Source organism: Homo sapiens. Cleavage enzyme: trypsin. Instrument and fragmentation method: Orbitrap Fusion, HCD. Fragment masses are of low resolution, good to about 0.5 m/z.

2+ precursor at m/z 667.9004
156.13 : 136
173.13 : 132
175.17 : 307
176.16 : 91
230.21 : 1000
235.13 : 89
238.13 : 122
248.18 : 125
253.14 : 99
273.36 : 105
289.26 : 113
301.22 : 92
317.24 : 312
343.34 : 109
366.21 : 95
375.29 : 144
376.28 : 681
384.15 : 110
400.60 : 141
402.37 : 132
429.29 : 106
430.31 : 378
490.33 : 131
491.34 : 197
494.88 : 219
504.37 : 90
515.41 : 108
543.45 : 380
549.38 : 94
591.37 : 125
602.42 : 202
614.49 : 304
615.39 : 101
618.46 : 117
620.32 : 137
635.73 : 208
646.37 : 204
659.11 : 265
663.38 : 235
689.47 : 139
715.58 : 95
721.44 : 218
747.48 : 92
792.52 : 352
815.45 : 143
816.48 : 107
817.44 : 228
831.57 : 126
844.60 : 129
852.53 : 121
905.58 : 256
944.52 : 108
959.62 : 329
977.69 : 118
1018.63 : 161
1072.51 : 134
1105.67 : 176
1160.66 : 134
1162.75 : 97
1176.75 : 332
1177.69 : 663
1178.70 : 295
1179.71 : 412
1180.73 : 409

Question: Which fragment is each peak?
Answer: y1 +K[TMT6plex] (376.28); y2 +D (491.34); y3 +E (620.32); y4 +T (721.44); y5 +A (792.52); y6 +L (905.58); y7 +L (1018.63); b1 +[TMT6plex]-S (317.24); b2 +L (430.31); b3 +L (543.45); b4 +A (614.49); b5 +T (715.58); b6 +E (844.60); b7 +D (959.62); y3-H2O (602.42); a1 (289.26); a2 (402.37); a3 (515.41); prec-H2O²⁺ (659.11); b4 M+1 (615.39)

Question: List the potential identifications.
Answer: [TMT6plex]-SLLATEDK[TMT6plex], probability 0.99

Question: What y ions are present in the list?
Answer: y1, y2, y3, y4, y5, y6 and y7.

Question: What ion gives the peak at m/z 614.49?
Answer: Ion: b4. m/z: 614.49. Corresponds to the first 4 residues (SLLA), charge 1+.

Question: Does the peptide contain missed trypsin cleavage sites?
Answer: Zero.